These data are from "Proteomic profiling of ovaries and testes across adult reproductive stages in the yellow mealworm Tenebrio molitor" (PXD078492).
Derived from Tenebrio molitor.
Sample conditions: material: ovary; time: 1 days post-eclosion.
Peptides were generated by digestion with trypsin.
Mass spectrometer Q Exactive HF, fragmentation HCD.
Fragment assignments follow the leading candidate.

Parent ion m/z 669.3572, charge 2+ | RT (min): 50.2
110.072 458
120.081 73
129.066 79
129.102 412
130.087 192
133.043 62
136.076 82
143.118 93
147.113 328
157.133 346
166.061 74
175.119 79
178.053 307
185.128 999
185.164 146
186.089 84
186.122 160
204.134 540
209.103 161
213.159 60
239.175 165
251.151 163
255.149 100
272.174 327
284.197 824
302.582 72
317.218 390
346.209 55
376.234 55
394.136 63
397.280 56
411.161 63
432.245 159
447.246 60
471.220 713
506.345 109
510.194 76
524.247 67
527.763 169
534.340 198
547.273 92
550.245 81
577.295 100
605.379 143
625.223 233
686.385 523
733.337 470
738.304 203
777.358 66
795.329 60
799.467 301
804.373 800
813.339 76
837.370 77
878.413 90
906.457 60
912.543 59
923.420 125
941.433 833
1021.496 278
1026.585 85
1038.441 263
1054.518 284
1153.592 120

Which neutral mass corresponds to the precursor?
1336.700 Da [(m/z − 1.00728) × 2].

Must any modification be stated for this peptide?
No.

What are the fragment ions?
110.07 is Imm-H; 129.07 is internal AG; 129.10 is y1-18; 130.09 is y1-17; 147.11 is y1; 157.13 is a2; 185.13 is b2; 185.16 is internal LV-28; 186.12 is y2-18; 204.13 is y2; 209.10 is internal HA; 213.16 is internal LV; 251.15 is internal IH; 284.20 is b3; 317.22 is y3; 397.28 is b4; 432.25 is y4; 471.22 is y9^2; 506.35 is a5; 527.76 is y10^2; 534.34 is b5; 547.27 is y5; 577.30 is y11^2; 605.38 is b6; 733.34 is y7; 804.37 is y8; 923.42 is y9-18; 941.43 is y9; 1021.50 is b10; 1054.52 is y10; 1153.59 is y11

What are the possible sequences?
- ALVIHAGEDDLGK [99%]